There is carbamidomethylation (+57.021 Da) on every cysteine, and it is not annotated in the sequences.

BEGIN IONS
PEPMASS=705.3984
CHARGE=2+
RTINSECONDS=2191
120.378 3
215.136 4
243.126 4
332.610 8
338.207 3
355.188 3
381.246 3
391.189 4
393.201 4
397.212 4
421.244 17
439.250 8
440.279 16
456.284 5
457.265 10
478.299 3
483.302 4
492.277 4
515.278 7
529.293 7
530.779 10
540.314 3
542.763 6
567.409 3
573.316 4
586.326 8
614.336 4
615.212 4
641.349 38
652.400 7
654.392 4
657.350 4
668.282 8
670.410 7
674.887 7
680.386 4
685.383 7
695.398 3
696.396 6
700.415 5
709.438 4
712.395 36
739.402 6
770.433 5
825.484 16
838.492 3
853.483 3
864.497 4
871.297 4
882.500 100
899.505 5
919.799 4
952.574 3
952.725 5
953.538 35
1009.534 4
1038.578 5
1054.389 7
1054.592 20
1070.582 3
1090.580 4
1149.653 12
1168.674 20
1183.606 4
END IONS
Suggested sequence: ELLTAGLATVATIH [firm, 99%]
Modified residues: none
Formula: C63H108N16O20
Monoisotopic mass: 1408.7926 Da
Precursor error: -7.3 ppm
Matched intensity: 52%
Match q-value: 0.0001
Protein's organism: Periconia digitata
Precursor neutral mass: 1408.782 Da
Cleavage: one end was not made by the enzyme
Stretches of unproven order: E1-L3, V10-H14
Assigned peaks:
| m/z | ion |
|---|---|
| 882.500 | y9 |
| 641.349 | y6 |
| 712.395 | y7 |
| 953.538 | y10 |
| 1054.592 | y11 |
| 825.484 | y8 |
| 1149.653 | y12-H2O |
| 457.265 | b4 |
| 439.250 | b4-H2O |
| 696.396 | prec-H2O++ |
| 680.386 | b7-H2O |
| 864.497 | y9-H2O |
| 215.136 | a2 |
| 338.207 | b3-H2O |
| 540.314 | y5 |

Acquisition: Taxonomy: Periconia digitata. Sample details: strain: Y3 (CNCM I-4278); material: mycelium. Protein digestion was performed with trypsin. Recorded on timsTOF Pro.